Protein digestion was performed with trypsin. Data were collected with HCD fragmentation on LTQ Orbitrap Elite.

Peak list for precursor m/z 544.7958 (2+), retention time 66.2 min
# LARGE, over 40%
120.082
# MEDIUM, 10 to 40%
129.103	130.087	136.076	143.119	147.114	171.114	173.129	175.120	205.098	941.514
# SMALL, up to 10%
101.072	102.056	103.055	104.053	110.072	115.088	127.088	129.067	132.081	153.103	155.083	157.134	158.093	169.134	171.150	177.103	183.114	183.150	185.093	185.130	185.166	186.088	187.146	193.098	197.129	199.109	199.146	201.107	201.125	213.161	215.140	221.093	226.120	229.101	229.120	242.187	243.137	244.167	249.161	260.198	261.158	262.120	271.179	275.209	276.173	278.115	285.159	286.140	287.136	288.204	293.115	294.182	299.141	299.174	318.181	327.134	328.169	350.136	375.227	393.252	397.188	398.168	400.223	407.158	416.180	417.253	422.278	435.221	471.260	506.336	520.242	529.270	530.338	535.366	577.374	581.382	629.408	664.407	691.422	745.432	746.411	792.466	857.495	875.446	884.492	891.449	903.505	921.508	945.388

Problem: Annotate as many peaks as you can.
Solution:
102.056 → imm(E)
120.082 → imm(F)
129.103 → y1-H2O+
130.087 → y1-NH3+
136.076 → imm(Y)
147.114 → y1+
177.103 → a2+
205.098 → b2+
262.120 → b3+
275.209 → y2+
278.115 → int(GGY)
350.136 → int(GYE)
407.158 → int(GGYE)
422.278 → y3+
471.260 → y8++
535.366 → y4+
664.407 → y5+
884.492 → y7+
941.514 → y8+

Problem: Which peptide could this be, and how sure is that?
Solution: FGGYELFKK
Confidence: very high, 99%